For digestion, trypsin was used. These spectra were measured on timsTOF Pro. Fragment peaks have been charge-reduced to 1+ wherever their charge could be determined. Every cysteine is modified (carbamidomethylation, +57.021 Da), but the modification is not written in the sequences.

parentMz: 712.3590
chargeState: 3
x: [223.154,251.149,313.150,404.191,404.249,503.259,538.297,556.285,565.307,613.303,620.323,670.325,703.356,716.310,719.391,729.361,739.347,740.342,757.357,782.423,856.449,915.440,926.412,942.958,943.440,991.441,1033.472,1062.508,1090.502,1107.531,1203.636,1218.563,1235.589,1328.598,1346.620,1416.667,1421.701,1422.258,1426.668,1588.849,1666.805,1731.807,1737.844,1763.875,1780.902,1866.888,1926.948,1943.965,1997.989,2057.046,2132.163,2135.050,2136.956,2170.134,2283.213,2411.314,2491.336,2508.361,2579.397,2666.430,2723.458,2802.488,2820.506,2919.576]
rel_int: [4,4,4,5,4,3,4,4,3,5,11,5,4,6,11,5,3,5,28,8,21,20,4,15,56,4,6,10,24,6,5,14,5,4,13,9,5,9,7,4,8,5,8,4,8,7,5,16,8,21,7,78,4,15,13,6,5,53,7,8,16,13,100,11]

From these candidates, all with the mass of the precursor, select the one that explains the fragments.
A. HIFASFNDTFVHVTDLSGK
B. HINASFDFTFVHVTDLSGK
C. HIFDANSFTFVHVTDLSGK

A.

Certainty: 0.99
Fragment assignments:
ion	m/z
y4	404.25
y6 +TD	620.32
y7 +V	719.39
y8 +H	856.45
y11 +TFV	1203.64
y15	1666.81
y16 +A	1737.84
y17++ +F	942.96
y18 +I	1997.99
b2 +HI	251.15
b5 +FAS	556.29
b6 +F	703.36
b9 +NDT	1033.47
b12 +FVH	1416.67
b15 +VTD	1731.81
y17-H2O	1866.89
a2	223.15
precursor	2135.05